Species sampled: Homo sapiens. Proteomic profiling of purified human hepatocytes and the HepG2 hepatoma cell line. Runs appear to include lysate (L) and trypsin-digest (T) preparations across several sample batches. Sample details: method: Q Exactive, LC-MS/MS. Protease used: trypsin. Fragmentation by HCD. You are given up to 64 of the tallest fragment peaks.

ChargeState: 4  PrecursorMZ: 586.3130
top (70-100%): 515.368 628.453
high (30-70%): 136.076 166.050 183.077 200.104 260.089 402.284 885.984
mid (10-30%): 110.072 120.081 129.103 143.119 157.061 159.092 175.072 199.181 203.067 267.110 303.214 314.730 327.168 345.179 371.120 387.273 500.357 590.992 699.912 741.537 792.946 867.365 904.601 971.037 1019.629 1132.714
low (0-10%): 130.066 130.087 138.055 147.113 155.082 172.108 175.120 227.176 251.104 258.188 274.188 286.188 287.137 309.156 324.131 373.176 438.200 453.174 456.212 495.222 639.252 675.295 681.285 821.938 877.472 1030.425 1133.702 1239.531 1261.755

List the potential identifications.
AQSDGIWGEHEIDYILLVRK
Estimated probability: 99%
Runners-up: nothing close

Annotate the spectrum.
y5 (628.453); y4 (515.368); b2-NH3 (183.077); y14++ (885.984); b2 (200.104); immonium Y (136.076); int(SDG) (260.089); y3 (402.284); y13++ (792.946); immonium W (159.092); int(SD) (203.067); y11++ (699.912); immonium H (110.072); y6 (741.537); y5++ (314.730); y8 (1019.629); y7 (904.601); y14+++ (590.992); y9 (1132.714); int(EH) (267.110); y16++ (971.037); y2 (303.214); int(SD-CO) (175.072); int(IL-CO) (199.181); y1-H2O (129.103); y14-NH3++ (877.472); y1 (147.113); int(GEH) (324.131); int(GEHE) (453.174); y4++ (258.188); y10 (1261.755); int(IL) (227.176); y1-NH3 (130.087); int(SDGI) (373.176); b3 (287.137); a2 (172.108); y2-NH3 (286.188); int(HEID) (495.222)

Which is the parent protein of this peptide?
Isopentenyl-diphosphate Delta-isomerase 1 (IDI1, Q13907), residues 138 to 157.

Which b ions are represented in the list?
b2 and b3.

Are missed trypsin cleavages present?
1, after R19.

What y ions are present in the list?
y1, y2, y3, y4, y5, y6, y7, y8, y9, y10, y11, y13, y14 and y16.